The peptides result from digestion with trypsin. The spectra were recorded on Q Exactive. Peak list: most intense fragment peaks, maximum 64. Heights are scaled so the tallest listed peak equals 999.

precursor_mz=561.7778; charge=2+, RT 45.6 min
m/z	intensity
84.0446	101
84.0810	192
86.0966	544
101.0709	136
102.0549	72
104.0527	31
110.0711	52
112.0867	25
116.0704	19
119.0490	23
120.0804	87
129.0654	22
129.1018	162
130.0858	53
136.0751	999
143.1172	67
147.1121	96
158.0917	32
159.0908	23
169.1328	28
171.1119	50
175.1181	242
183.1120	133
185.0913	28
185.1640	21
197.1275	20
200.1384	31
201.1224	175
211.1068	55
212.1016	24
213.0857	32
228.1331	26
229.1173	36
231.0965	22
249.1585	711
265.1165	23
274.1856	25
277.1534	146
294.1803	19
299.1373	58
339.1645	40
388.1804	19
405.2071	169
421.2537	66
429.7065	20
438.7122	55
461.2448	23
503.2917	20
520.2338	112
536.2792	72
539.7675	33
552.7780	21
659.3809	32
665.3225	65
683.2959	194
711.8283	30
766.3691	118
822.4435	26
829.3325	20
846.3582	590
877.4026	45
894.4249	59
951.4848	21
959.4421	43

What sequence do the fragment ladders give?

The precursor's neutral mass is 1121.541 Da, given m/z 561.7778 and charge 2+.

y ladder, starting at 19.018 for water plus a proton, read from the C-terminus:
y1 175.1181: +156.1003 = R
y2 274.1856: +99.0675 = V
y3 421.2537: +147.0681 = F
y4 536.2792: +115.0255 = D
y5 665.3225: +129.0433 = E
y6 766.3691: +101.0466 = T
y7 894.4249: +128.0558 = Q
Taking the last y ion from MH+ leaves 228.12 = a gap, perhaps D + L/I, or E + V

That gives [228.12]QTEDFVR; these steps do not settle the rest.

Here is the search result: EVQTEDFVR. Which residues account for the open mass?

Gap 228.12 -> EV (228.111)
Calculated mass 1121.535 Da; observed 1121.541 Da.

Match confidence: 90%
Ions assigned:
175.12,y1 +R
274.19,y2 +V
421.25,y3 +F
536.28,y4 +D
665.32,y5 +E
766.37,y6 +T
894.42,y7 +Q
229.12,b2 +EV
158.09,y1-NH3
877.40,y7-NH3
438.71,y7-H2O(2+)
211.11,b2-H2O
339.16,b3-H2O
102.05,a1
201.12,a2
84.04,immonium E-H2O
101.07,immonium Q
112.09,immonium R-NH3
120.08,immonium F
Likely interfering peptide: YIYYDTER [z=2] - b2 277.15, y3 405.21, y4 520.23, y5 683.30, y6 846.36, y7 959.44